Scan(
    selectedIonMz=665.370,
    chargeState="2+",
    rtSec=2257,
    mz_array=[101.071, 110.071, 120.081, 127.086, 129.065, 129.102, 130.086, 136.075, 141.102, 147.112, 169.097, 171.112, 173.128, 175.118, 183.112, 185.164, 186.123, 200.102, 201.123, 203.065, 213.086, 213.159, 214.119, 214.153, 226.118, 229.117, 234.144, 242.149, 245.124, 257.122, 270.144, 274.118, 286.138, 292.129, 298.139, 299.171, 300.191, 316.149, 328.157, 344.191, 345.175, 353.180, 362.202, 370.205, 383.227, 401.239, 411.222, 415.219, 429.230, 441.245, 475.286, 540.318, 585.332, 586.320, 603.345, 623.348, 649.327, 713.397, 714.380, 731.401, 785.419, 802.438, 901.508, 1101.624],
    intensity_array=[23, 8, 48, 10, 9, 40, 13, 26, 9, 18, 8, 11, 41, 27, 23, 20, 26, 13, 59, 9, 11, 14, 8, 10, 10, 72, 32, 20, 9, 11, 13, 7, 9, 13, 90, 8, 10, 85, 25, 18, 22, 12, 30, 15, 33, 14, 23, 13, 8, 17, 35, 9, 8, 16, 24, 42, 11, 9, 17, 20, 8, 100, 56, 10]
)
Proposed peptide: LDSLVAQQLQSK
Reliability: 0.99
PTMs: none
Calculated monoisotopic mass: 1328.7300 Da
Explained intensity: 71%
Backbone bonds with an ion: 10 of 11
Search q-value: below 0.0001
Source protein: IgGFc-binding protein (FCGBP, Q9Y6R7)
Residues: 1051-1062
Taxon: Homo sapiens
Assigned peaks: 101.07 = immonium Q; 129.10 = y1-H2O; 130.09 = y1-NH3; 147.11 = y1; 171.11 = int VA; 185.16 = int LV-CO; 200.10 = int AQ; 201.12 = a2; 203.07 = int DS; 213.16 = int LV; 214.15 = int QL-CO; 229.12 = b2; 234.14 = y2; 242.15 = int QL; 257.12 = int QQ; 298.14 = b3-H2O; 299.17 = int VAQ; 300.19 = int SLV; 316.15 = b3; 328.16 = int AQQ; 344.19 = y3-H2O; 345.18 = y3-NH3; 362.20 = y3; 370.21 = int QQL; 401.24 = a4; 411.22 = b4-H2O; 415.22 = int DSLV; 429.23 = b4; 441.25 = int AQQL; 475.29 = y4; 585.33 = y5-H2O; 586.32 = y5-NH3; 603.35 = y5; 713.40 = y6-H2O; 714.38 = y6-NH3; 731.40 = y6; 785.42 = y7-NH3; 802.44 = y7; 901.51 = y8; 1101.62 = y10

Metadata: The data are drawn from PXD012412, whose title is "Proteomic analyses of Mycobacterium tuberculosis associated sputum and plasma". The study's record names Mycobacterium tuberculosis and Homo sapiens. Experimental condition: extract: FASP tryptic digest. For digestion, trypsin was used. Peptides were fragmented with HCD and the spectra were recorded on Q Exactive.